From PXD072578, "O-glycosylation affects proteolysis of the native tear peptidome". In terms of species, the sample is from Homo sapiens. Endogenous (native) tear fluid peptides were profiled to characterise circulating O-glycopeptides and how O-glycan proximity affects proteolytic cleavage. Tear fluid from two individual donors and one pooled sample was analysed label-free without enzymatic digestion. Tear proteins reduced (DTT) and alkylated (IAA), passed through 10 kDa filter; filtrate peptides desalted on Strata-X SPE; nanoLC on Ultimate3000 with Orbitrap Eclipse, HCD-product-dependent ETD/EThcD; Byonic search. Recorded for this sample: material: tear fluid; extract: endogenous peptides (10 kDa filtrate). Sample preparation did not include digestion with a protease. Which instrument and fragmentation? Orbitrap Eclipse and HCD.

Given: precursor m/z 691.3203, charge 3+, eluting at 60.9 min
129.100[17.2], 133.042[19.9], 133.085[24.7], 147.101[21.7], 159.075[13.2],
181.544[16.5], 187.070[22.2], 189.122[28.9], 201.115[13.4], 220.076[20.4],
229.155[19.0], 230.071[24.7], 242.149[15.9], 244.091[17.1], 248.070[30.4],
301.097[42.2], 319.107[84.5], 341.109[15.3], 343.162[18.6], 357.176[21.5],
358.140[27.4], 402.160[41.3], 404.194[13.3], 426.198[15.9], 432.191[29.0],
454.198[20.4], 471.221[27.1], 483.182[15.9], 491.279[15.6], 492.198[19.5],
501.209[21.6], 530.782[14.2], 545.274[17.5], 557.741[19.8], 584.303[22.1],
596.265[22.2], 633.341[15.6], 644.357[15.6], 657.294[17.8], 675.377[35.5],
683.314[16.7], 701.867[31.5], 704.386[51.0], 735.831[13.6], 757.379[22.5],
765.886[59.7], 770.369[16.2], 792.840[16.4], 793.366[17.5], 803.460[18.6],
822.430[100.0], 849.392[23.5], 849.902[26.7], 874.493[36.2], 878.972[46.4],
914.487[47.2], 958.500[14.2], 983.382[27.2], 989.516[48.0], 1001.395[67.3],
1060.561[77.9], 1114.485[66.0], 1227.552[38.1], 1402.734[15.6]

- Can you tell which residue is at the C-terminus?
  Valine, V.

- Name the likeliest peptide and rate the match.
  1) NAC[+57.0215]HLSC[+57.0215]SALLQDNIADAV [99%]

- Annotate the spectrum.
    319.11 internal-C[+57.0215]SA
  1001.40 b9
  1114.49 b10
  301.10 internal-C[+57.0215]SA-H2O
  1227.55 b11
  432.19 internal-C[+57.0215]SAL
  189.12 y2
  358.14 internal-QDN
  983.38 b9-H2O
  471.22 internal-LQDN
  849.39 b15^2
  596.27 b5
  584.30 y6-H2O
  501.21 b9^2
  357.18 y4-H2O
  133.04 immonium C(cam)
  557.74 b10^2
  492.20 b9-H2O^2
  343.16 internal-DNI
  792.84 b14^2
  483.18 b4
  958.50 y9
  735.83 b13^2

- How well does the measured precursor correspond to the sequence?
  -3.5 ppm, based on a calculated m/z of 691.3227.

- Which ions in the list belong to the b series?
  b4, b5, b9, b10, b11, b13, b14 and b15.

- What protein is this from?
  Lysozyme C (LYZ, P61626), residues 93 to 111.

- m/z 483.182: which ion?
  Identity of m/z 483.182: b4 - the first 4 residues (NACH), charge 1+.